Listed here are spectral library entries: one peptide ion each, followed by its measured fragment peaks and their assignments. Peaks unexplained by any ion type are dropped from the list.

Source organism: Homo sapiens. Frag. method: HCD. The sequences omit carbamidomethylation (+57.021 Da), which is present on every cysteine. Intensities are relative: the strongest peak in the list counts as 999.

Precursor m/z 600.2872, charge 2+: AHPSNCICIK
84.0811	119	imm(K-17)
86.0968	98	imm(L/I)
110.0713	235	imm(H)
129.1020	238	y1-18
130.0861	67	y1-17
147.1122	93	y1
181.1080	276	a2
185.0919	21	int PS
209.1028	999	b2
260.1960	28	y2
420.2270	59	y3
459.1632	34	int PSNC
496.2372	101	y8^2
572.2457	28	int PSNCI
693.3386	21	y5
807.3821	22	y6
894.4130	44	y7
991.4669	462	y8
Probability correct: 99%

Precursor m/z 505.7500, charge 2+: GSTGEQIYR
117.0672	28	a2
136.0768	146	imm(Y)
141.0670	48	int TG-18
145.0620	61	b2
159.0779	131	int TG
175.1205	322	y1
187.0725	28	int GE
228.0997	204	b3-18
258.1108	30	int EQ
270.1107	144	int TGE-18
288.1199	30	int TGE
338.1863	340	y2
424.7207	290	y7-18^2
451.2716	337	y3
562.3057	48	y4-17
579.3309	661	y4
690.3629	43	y5-18
708.3735	367	y5
765.3956	999	y6
866.4377	245	y7
Probability correct: 99%

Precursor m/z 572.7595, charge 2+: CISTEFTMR
86.0967	144	imm(L/I)
104.0531	11	imm(M)
133.0427	135	a1
158.0914	11	y1-17
175.1185	66	y1
183.1123	50	int IS-18
201.1231	20	int IS
246.1262	999	a2
274.1205	128	b2
361.1525	29	b3
407.2078	12	y3
537.2515	12	y4-17
554.2751	84	y4
683.3129	45	y5
784.3644	107	y6
853.3802	26	y7-18
871.3945	521	y7
984.4735	11	y8
Probability correct: 99%

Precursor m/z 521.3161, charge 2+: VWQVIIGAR
158.0931	10	y1-17
159.0922	64	imm(W)
175.1194	58	y1
200.1401	24	int QV-28
228.1346	30	int QV
246.1569	27	y2
258.1607	308	a2
268.1416	10	b2-18
286.1556	525	b2
303.1785	234	y3
315.1461	117	int WQ
341.2199	20	int QVI
399.2355	23	y4-17
414.2148	236	b3
416.2628	254	y4
485.2875	15	a4
512.3229	10	y5-17
513.2819	68	b4
527.3019	18	int WQVI
529.3470	464	y5
626.3687	29	b5
628.4158	666	y6
739.4504	145	b6
756.4745	999	y7
942.5544	32	y8
Probability correct: 99%

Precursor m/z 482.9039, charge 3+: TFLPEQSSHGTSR
110.0714	21	imm(H)
120.0810	107	imm(F)
175.1186	19	y1
183.1492	21	int LP-28
199.1080	125	int PE-28
211.1445	11	int LP
221.1284	999	a2
227.1022	129	int PE
249.1232	437	b2
262.1505	11	y2
279.1422	22	y5^2
344.1999	10	b3-18
355.1613	94	int PEQ
362.5031	139	y10^3
363.1986	19	y3
400.1981	12	y11^3
420.2220	135	y4
421.1938	66	y8-18^2
421.6924	127	y8-17^2
430.2053	34	y8^2
485.7190	113	y9-18^2
494.7244	61	y9^2
539.2662	12	y5-18
543.2516	774	y10^2
557.2789	253	y5
591.2822	19	y11-17^2
599.7948	239	y11^2
644.3096	191	y6
731.3439	173	y7
841.3843	15	y8-18
842.3759	47	y8-17
859.4014	182	y8
988.4460	118	y9
1085.4878	15	y10
Probability correct: 99%

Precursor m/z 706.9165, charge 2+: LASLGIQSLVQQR
101.0710	115	imm(Q)
143.1173	91	int LG-28
157.1329	230	a2
171.1119	98	int LG
173.1278	226	int SL-28
175.1184	317	y1
185.1278	420	b2
201.1224	140	int SL
242.1497	94	int IQ
254.1490	364	b3-18
258.1438	165	int SLG
272.1592	461	b3
303.1772	155	y2
311.1686	95	int IQS-18
329.1809	132	int IQS
367.2341	101	b4-18
414.2694	105	a5
424.2541	157	b5-18
431.2352	333	y3
442.2655	144	b5
530.3029	369	y4
643.3867	180	y5
730.4182	687	y6
841.4511	167	y7-17
858.4764	999	y7
971.5597	257	y8
1028.5813	870	y9
1228.6978	144	y11
Probability correct: 99%